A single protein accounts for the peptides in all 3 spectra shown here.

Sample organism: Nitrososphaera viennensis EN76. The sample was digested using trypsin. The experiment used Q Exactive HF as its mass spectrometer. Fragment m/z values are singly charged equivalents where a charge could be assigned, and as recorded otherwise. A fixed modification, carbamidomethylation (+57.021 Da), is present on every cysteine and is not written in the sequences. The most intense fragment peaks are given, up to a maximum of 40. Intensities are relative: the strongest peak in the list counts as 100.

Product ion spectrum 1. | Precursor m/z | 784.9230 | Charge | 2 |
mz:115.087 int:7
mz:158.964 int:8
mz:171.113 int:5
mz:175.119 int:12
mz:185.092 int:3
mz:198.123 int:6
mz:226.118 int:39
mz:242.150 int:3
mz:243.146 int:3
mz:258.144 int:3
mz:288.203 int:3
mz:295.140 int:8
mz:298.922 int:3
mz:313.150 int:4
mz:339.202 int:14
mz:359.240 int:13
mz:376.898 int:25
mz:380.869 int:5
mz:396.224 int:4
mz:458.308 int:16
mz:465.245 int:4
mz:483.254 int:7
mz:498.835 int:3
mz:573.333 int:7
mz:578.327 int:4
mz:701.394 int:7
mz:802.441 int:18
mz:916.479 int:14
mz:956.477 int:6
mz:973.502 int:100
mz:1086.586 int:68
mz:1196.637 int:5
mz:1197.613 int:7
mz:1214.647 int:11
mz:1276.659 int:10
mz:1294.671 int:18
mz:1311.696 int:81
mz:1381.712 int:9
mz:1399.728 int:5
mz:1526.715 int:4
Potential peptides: {"LGSPQLGNTQDVALR": "firm"}
Assignments: b2 at 171.11 | y1 at 175.12 | internal-SP at 185.09 | internal-PQ-CO at 198.12 | internal-PQ at 226.12 | internal-QL at 242.15 | b3 at 258.14 | y2 at 288.20 | internal-SPQ-H2O at 295.14 | internal-SPQ at 313.15 | internal-PQL at 339.20 | y3 at 359.24 | internal-PQLG at 396.22 | y4 at 458.31 | b5-H2O at 465.25 | b5 at 483.25 | y5 at 573.33 | b6-H2O at 578.33 | y6 at 701.39 | y7 at 802.44 | y8 at 916.48 | y9-NH3 at 956.48 | y9 at 973.50 | y10 at 1086.59 | y11-H2O at 1196.64 | y11-NH3 at 1197.61 | y11 at 1214.65 | y12-NH3 at 1294.67 | y12 at 1311.70 | y13-NH3 at 1381.71

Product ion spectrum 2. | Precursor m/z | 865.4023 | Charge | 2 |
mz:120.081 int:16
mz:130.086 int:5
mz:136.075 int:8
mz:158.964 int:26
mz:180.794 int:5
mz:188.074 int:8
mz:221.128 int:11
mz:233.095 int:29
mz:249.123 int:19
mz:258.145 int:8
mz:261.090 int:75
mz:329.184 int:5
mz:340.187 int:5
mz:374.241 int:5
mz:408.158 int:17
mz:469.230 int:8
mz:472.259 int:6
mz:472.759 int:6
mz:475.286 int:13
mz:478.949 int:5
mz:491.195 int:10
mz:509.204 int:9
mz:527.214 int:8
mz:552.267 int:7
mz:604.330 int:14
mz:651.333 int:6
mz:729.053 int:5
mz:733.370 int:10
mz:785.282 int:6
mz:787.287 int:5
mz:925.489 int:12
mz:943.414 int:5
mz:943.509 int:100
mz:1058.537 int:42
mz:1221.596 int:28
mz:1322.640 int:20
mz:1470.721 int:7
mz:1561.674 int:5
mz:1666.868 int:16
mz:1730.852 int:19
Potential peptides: {"MEFTYDPLEETVQK": "firm"}
Assignments: imm F at 120.08 | y1-NH3 at 130.09 | imm Y at 136.08 | internal-FT-CO at 221.13 | a2 at 233.10 | internal-FT at 249.12 | y2-NH3 at 258.15 | b2 at 261.09 | internal-TVQ at 329.18 | internal-PLE at 340.19 | y3 at 374.24 | b3 at 408.16 | internal-PLEE at 469.23 | y8²⁺ at 472.26 | y8²⁺ iso1 at 472.76 | y4 at 475.29 | b4-H2O at 491.20 | b4 at 509.20 | internal-FTYD at 527.21 | y5 at 604.33 | y6 at 733.37 | b6 at 787.29 | y8-H2O at 925.49 | y8 at 943.51 | y9 at 1058.54 | y10 at 1221.60 | y11 at 1322.64

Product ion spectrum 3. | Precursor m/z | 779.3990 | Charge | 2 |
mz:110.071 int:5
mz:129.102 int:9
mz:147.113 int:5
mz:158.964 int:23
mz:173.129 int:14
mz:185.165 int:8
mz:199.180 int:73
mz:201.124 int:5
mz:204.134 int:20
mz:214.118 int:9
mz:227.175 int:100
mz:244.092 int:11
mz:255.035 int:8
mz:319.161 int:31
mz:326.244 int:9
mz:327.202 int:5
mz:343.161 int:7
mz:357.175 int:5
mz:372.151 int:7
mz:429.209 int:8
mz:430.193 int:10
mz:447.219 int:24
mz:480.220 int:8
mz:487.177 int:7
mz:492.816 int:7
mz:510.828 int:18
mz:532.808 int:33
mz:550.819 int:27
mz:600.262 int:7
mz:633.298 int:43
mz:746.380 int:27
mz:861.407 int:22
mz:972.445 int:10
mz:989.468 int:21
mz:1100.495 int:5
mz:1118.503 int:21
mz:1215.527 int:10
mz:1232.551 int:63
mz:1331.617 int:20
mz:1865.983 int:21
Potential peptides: {"ILVNEQDLWQDGK": "firm"}
Assignments: y1-H2O at 129.10 | y1 at 147.11 | a2 at 199.18 | y2 at 204.13 | internal-VN at 214.12 | b2 at 227.18 | internal-NE at 244.09 | y3 at 319.16 | b3 at 326.24 | internal-LVN at 327.20 | internal-VNE at 343.16 | internal-QDL at 357.18 | internal-NEQ at 372.15 | y4-H2O at 429.21 | y4-NH3 at 430.19 | y4 at 447.22 | internal-NEQD at 487.18 | y5 at 633.30 | y6 at 746.38 | y7 at 861.41 | y8-NH3 at 972.45 | y8 at 989.47 | y9-H2O at 1100.50 | y9 at 1118.50 | y10-NH3 at 1215.53 | y10 at 1232.55 | y11 at 1331.62

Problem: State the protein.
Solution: ABC uptake transporter, substrate-binding protein (NVIE_028050, A0A060HUG7).

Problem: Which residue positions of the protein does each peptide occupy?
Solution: LGSPQLGNTQDVALR (146-160), ILVNEQDLWQDGK (217-229), MEFTYDPLEETVQK (298-311).

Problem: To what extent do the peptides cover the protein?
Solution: Of 351 residues, they cover 42 (12%).